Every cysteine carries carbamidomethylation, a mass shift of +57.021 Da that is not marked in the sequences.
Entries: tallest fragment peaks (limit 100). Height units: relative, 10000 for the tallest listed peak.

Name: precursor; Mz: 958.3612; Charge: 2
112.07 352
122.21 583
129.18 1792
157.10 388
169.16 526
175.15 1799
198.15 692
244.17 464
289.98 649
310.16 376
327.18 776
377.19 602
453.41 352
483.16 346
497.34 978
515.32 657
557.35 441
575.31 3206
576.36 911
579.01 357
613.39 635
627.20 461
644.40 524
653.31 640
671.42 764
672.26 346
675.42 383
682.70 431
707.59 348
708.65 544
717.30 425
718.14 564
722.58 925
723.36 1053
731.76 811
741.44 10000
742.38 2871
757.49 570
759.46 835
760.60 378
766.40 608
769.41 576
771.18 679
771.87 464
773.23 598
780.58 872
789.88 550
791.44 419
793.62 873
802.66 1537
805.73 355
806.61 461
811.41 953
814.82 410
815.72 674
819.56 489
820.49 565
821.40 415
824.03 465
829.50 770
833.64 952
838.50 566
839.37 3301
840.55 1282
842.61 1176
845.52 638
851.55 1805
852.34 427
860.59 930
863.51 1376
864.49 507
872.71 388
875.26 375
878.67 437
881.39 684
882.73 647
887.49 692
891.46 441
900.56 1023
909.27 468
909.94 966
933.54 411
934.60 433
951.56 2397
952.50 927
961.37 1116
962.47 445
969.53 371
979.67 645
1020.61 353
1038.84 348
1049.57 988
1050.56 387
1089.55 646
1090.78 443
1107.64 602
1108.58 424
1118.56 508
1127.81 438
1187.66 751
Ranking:
1. TSS(+79.97)KESS(+79.97)PIPS(+79.97)PTSDR, probability 0.30
2. T(+79.97)SSKESS(+79.97)PIPS(+79.97)PTSDR, probability 0.20
3. TS(+79.97)SKESS(+79.97)PIPS(+79.97)PTSDR, probability 0.15
4. TSS(+79.97)KES(+79.97)SPIPS(+79.97)PTSDR, probability 0.10
Too few site-determining ions to place the modification firmly.
Neutral mass: 1914.708 Da
Peak identities (best match): 175.15 y(1), 377.19 y(3), 575.31 y(5), 742.38 y(6), 839.37 y(7), 952.50 y(8), 1049.57 y(9), 613.39 b(5), 557.35 y(5)-18, 644.40 y(6)-98, 741.44 y(7)-98, 951.56 y(9)-98, 1118.56 y(10)-98, 515.32 b(5)-98, 769.41 b(7)-98, 576.36 y(5) 13C, 840.55 y(7) 13C, 1050.56 y(9) 13C

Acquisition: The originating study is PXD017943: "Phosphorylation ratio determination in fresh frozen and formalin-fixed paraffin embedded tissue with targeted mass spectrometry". Derived from Homo sapiens. Conditions of this sample: material: formalin-fixed paraffin-embedded brain tissue; clinical group: normal brain. These spectra were measured on Orbitrap Fusion Lumos. MS2 resolution: low (0.5 m/z tolerance).